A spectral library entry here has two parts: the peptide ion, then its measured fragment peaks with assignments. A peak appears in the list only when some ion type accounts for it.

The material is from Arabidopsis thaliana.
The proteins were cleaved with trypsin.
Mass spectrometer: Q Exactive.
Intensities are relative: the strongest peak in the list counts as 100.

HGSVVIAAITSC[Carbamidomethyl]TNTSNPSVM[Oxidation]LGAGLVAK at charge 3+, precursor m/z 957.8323
129.103 10 y1-H2O
130.087 8 y1-NH3
133.044 7 imm. C(cam)
147.113 13 y1
195.089 15 b2
216.099 12 int(TN)
218.151 28 y2
282.121 8 b3
317.220 19 y3
332.694 10 b7++
363.180 7 b4-H2O
368.212 15 b8++
381.191 16 b4
424.756 10 b9++
431.199 11 int(PSVM[Oxidation])
452.267 8 a5
466.275 11 b10-H2O++
475.280 18 b10++
480.259 36 b5
487.327 23 y5
509.792 11 b11-H2O++
558.367 10 y6
565.352 7 a6
579.834 47 y12++
593.344 46 b6
615.386 42 y7
646.372 6 b7-H2O
664.382 47 b7
707.424 7 a8
717.405 7 b8-H2O
728.472 24 y8
735.419 92 b8
756.882 10 b15++
811.510 15 y9-CH4SO
820.510 8 a9
848.504 82 b9
875.508 34 y9
931.549 11 b10-H2O
949.555 23 b10
974.574 16 y10
1018.580 10 b11-H2O
1036.585 10 b11
1061.611 13 y11
1094.662 47 y12-CH4SO
1140.643 6 y12-H2O
1158.661 100 y12
1178.605 7 b12-H2O
1196.615 9 b12
1208.708 11 y13-CH4SO
1272.710 20 y13
1295.737 9 y14-CH4SO
1297.672 10 b13
1359.738 17 y14
1411.705 7 b14
1696.817 6 b17-NH3
1713.831 14 b17
Posterior probability: 0.99

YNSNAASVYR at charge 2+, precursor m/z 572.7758
136.076 100 imm. Y
158.093 17 y1-NH3
175.120 51 y1
250.119 12 a2
261.087 18 b2-NH3
278.114 16 b2
524.290 21 y4
595.323 30 y5
666.364 27 y6
780.399 16 y7
867.437 57 y8
981.464 13 y9
Posterior probability: 0.99

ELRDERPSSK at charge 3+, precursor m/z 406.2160
129.103 79 y1-H2O
130.087 49 y1-NH3
147.114 44 y1
215.140 11 a2
234.146 11 y2
287.669 9 y5++
343.187 24 y6-H2O++
352.192 71 y6++
391.202 13 b6-H2O++
400.211 21 b6++
418.234 13 y4
470.241 10 int(ERPS)
479.243 5 y8-NH3++
483.248 5 b8-H2O++
492.254 9 b8++
496.259 18 b4-H2O
514.265 100 b4
526.764 15 b9-H2O++
535.773 25 b9++
643.307 5 b5
Posterior probability: 0.95

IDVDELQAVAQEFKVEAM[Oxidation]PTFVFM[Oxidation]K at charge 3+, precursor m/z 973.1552
120.082 35 imm. F
129.103 45 y1-H2O
147.113 17 y1
201.125 40 a2
229.120 100 b2
242.151 20 int(AVA)
294.149 42 y2
299.172 17 int(QAV)
329.147 18 int(AQE)
330.130 22 int(DVD)
344.147 31 int(VDE)
358.163 48 int(DEL)
377.221 29 y3-CH4SO
441.219 58 y3
443.216 32 b4
457.234 14 int(VDEL)
459.174 44 int(DVDE)
476.215 13 int(AQEF)
476.288 15 y4-CH4SO
540.290 24 y4
544.264 18 a5
554.246 15 b5-H2O
572.259 52 b5
685.346 18 b6
687.360 15 y5
821.460 40 y7-CH4SO
884.444 18 b8
885.458 71 y7
935.977 18 y16-CH4SO++
936.483 24 y16-CH4SO++ isotope
967.982 14 y16++
1021.034 23 y18-CH4SO++
1021.535 33 y18-CH4SO++ isotope
1032.500 13 y8
1039.539 21 y9-CH4SO
1053.042 17 y18++
1103.536 17 y9
1168.577 23 y10-CH4SO
1232.594 19 y10
1267.652 25 y11-CH4SO
1331.663 19 y11
Posterior probability: 0.99

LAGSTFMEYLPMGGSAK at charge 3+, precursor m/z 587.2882
120.082 14 imm. F
129.103 7 y1-H2O
130.088 2 y1-NH3
136.077 50 imm. Y
147.114 2 y1
157.134 10 a2
185.130 8 b2
201.106 7 int(PM-CO)
201.124 3 y2-NH3
218.151 2 y2
229.102 6 int(PM)
242.151 1 b3
251.123 2 int(FM-CO)
261.092 5 int(ME)
279.120 2 int(FM)
286.125 2 int(PMG)
305.184 2 y3
324.165 21 y7++
343.145 2 int(PMGG)
362.205 5 y4
419.227 25 y5
424.156 2 int(MEY)
430.178 2 int(PMGGS)
501.217 2 int(PMGGSA)
550.269 17 y6
559.291 2 b6-H2O
629.317 8 y7-H2O
647.323 100 y7
708.348 2 b7
760.405 7 y8
819.379 4 b8-H2O
837.384 7 b8
923.466 7 y9
1000.445 2 b9
1052.506 3 y10
Posterior probability: 0.99